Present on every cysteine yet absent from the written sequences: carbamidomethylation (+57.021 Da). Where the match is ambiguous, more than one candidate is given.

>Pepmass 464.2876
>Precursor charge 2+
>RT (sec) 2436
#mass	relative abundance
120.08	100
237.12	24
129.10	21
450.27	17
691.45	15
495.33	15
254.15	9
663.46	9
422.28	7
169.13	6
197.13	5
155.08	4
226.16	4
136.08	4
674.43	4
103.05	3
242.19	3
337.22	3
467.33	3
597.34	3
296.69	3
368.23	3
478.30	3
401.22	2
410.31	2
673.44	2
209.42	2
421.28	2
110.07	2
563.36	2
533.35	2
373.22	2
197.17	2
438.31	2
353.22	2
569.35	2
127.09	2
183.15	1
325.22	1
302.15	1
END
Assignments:
237.12	y2 +FA
242.19	b2 +KL
438.31	b4 +PV
495.33	b5 +G
296.69	b6++ +P
691.45	b7 +V
421.28	b4-NH3
478.30	b5-NH3
673.44	b7-H2O
674.43	b7-NH3
337.22	b7-H2O++
410.31	a4
467.33	a5
663.46	a7
127.09	int. GP-CO
155.08	int. GP
169.13	int. PV-CO
197.13	int. PV
254.15	int. PVG
353.22	int. VGPV
401.22	int. GPVF
450.27	int. PVGPV
597.34	int. PVGPVF
120.08	imm. F
Putative IDs:
* KLPVGPVFA (99%)
Calculated mass: 926.5589 Da
Precursor mass error: +1.8 ppm

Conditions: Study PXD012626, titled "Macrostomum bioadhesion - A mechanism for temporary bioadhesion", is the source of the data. Origin (species): Macrostomum lignano. Conditions of this sample: strain: DV1; material: tail tissue; extract: deglycosylated. Enzymatic digestion was performed using Lys-N. Peptides were fragmented with HCD and the spectra were recorded on Q Exactive.